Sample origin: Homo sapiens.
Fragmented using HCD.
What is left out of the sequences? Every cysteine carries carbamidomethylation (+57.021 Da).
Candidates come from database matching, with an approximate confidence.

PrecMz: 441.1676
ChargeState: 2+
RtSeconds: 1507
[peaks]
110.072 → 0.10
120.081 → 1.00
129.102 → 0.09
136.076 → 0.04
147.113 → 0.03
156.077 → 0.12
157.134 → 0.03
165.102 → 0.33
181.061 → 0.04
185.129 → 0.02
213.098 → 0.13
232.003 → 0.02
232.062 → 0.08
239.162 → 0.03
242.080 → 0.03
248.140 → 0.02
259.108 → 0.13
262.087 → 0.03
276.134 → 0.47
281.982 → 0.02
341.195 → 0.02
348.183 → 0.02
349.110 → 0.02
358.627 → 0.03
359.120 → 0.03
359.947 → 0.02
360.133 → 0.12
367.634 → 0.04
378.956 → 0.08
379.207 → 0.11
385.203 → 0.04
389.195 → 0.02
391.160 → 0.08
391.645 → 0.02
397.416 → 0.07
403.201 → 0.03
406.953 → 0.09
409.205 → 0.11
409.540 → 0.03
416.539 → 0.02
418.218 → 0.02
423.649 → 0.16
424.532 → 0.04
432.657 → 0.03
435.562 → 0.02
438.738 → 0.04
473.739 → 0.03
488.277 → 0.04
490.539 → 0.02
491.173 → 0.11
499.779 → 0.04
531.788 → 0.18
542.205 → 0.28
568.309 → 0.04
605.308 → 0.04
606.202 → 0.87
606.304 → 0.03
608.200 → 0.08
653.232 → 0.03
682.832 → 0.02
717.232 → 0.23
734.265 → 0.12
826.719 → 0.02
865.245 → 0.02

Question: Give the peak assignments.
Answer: 156.077 y1, 213.098 y2, 360.133 y3, 491.173 y4, 606.202 y5, 734.265 y6, 367.634 y6++, 276.134 b2, 391.160 b3, 542.205 y5-CH4SO, 717.232 y6-NH3, 358.627 y6-H2O++, 359.120 y6-NH3++, 259.108 b2-NH3, 248.140 a2, 432.657 prec-NH3++, 110.072 immonium H, 120.081 immonium F

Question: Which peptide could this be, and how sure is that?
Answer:
  FQDMM(ox)GH - probable